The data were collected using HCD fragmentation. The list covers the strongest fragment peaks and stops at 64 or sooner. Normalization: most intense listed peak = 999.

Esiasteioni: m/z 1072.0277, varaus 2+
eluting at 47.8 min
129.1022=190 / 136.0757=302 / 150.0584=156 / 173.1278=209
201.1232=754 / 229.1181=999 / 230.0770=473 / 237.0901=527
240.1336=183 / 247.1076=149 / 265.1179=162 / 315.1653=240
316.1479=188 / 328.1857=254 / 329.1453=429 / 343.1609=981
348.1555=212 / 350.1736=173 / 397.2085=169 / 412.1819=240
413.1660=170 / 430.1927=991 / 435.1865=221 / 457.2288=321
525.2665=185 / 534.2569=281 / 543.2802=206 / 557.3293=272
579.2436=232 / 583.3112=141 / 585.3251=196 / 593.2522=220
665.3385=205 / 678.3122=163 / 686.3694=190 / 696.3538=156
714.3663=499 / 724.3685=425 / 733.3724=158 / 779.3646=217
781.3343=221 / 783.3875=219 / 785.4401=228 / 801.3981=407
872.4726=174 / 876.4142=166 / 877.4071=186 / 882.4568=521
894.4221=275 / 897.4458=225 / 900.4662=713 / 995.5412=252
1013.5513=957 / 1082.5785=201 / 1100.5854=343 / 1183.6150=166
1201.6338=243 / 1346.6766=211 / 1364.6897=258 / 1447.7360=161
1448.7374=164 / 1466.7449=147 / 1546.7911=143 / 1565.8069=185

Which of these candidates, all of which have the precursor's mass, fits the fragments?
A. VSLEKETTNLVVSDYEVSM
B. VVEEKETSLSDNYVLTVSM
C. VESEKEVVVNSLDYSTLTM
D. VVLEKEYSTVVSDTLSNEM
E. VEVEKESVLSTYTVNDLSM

Candidate E: VEVEKESVLSTYTVNDLSM. Count the b and y ions that match: 4 for A, 6 for B, 5 for C, 2 for D and 19 for E.

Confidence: high, 99%
What each peak is: y1 (150.0584), y2 (237.0901), y3 (350.1736), y5 (579.2436), y6 (678.3122), y7 (779.3646), b2 (229.1181), b3 (328.1857), b4 (457.2288), b5 (585.3251), b6 (714.3663), b7 (801.3981), b8 (900.4662), b9 (1013.5513), b10 (1100.5854), b11 (1201.6338), b12 (1364.6897), b13^2+ (733.3724), b16^2+ (897.4458), b6-H2O (696.3538), b7-H2O (783.3875), b8-H2O (882.4568), b9-H2O (995.5412), b10-H2O (1082.5785), b11-H2O (1183.6150), b12-H2O (1346.6766), b13-H2O (1447.7360), b13-H2O^2+ (724.3685), b14-H2O (1546.7911), a2 (201.1232), a5 (557.3293), a6 (686.3694), a8 (872.4726), internal ND (230.0770), internal TY-H2O (247.1076), internal TY (265.1179), internal TVN (315.1653), internal ESV (316.1479), internal VND (329.1453), internal NDL (343.1609), internal TVND (430.1927), Imm-Y (136.0757), b13-H2O isotope (1448.7374)